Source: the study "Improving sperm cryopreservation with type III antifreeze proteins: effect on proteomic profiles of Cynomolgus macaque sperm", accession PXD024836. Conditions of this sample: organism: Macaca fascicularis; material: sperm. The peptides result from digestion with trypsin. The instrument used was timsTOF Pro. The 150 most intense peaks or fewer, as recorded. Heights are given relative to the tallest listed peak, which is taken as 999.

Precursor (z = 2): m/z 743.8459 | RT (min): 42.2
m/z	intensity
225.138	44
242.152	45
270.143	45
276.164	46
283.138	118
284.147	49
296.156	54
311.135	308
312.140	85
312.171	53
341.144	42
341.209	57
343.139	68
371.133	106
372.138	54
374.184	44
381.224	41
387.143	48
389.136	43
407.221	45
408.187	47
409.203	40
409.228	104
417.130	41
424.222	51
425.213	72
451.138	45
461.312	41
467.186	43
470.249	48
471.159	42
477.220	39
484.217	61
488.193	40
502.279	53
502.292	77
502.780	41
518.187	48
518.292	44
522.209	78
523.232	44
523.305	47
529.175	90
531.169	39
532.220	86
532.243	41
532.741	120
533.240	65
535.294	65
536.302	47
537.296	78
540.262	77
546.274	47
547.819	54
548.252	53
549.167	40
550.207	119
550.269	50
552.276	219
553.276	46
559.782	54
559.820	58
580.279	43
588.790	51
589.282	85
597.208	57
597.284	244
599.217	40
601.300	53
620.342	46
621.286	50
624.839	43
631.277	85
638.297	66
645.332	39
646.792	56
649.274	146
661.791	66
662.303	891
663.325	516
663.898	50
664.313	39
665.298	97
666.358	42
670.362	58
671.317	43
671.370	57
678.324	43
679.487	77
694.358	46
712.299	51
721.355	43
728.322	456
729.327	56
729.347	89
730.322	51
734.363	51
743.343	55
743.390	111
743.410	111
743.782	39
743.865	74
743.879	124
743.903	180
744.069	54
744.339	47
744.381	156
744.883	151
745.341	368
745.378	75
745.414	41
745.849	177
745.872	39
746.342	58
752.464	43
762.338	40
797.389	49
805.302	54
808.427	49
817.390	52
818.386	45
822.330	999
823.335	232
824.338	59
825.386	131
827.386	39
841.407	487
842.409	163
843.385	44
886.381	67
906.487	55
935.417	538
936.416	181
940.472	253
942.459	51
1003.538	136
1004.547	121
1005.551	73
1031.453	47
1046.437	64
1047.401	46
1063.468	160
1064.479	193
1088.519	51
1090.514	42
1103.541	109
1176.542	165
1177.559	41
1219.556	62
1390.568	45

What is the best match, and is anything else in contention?
FYLQLC(+57.02)PSSDTR, 99%

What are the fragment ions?
276.164	y2
283.138	a2
311.135	b2
312.140	b2 isotope
424.222	b3
488.193	int PSSDT
518.292	int YLQL
523.232	y9-H2O++
532.243	y9++
552.276	b4
553.276	b4 isotope
661.791	y11-NH3++
662.303	y6
797.389	a6
805.302	y7-NH3
822.330	y7
823.335	y7 isotope
824.338	y7 2nd isotope
825.386	b6
935.417	y8
936.416	y8 isotope
1046.437	y9-NH3
1063.468	y9
1064.479	y9 isotope
1176.542	y10

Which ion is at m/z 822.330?
Ion: y7. m/z: 822.330. Corresponds to the last 7 residues (CPSSDTR), charge 1+.

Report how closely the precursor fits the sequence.
Calculated m/z 743.8534 implies an error of -10.1 ppm.

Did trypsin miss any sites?
None present.

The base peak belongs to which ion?
Assignment for m/z 822.330: y7, i.e. the last 7 residues (CPSSDTR), charge 1+.